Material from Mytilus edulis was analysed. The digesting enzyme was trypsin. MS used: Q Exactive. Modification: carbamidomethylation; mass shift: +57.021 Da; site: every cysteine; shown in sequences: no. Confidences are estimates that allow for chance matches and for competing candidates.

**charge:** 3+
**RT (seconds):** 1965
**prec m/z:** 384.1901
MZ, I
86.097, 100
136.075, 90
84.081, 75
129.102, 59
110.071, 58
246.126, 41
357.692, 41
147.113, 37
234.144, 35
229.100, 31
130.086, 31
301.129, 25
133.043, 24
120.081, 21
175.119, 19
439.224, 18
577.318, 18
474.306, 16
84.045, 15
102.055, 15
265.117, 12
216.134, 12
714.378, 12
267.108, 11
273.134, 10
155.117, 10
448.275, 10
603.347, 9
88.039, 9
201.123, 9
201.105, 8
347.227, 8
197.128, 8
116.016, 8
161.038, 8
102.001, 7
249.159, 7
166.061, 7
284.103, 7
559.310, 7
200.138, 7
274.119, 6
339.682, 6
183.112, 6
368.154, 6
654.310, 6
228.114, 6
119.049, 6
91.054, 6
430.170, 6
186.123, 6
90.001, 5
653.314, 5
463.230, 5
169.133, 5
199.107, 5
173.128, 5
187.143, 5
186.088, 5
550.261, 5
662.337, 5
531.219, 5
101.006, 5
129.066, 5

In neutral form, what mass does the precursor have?
The calculation (m/z − 1.00728) × 3 returns 1149.548 Da.

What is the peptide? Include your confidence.
#1 CLYHETLSK [secure]

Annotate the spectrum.
y1 (147.11), y2 (234.14), y3 (347.23), y4 (448.28), y5 (577.32), y6 (714.38), y6^2 (357.69), y7^2 (439.22), b2 (274.12), y1-18 (129.10), y1-17 (130.09), y2-18 (216.13), y5-18 (559.31), a1 (133.04), a2 (246.13), int(LS-28) (173.13), int(LS-18) (183.11), int(LS) (201.12), int(HE) (267.11), int(YH-28) (273.13), int(YH) (301.13), int(HET) (368.15), int(YHE) (430.17), int(YHET) (531.22), imm. E-18 (84.05), imm. K-17 (84.08), imm. L/I (86.10), imm. E (102.06), imm. H (110.07), imm. Y (136.08)

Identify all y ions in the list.
y1, y2, y3, y4, y5, y6 and y7.

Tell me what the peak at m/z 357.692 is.
For m/z 357.692, the assignment is y6^2: the last 6 residues (HETLSK), charge 2+.

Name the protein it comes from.
B30.2/SPRY domain-containing protein (MEDL_60654, A0A8S3UXC0), residues 401 to 409.

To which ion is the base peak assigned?
The m/z 86.097 peak is imm. L/I, meaning the immonium ion of leucine or isoleucine.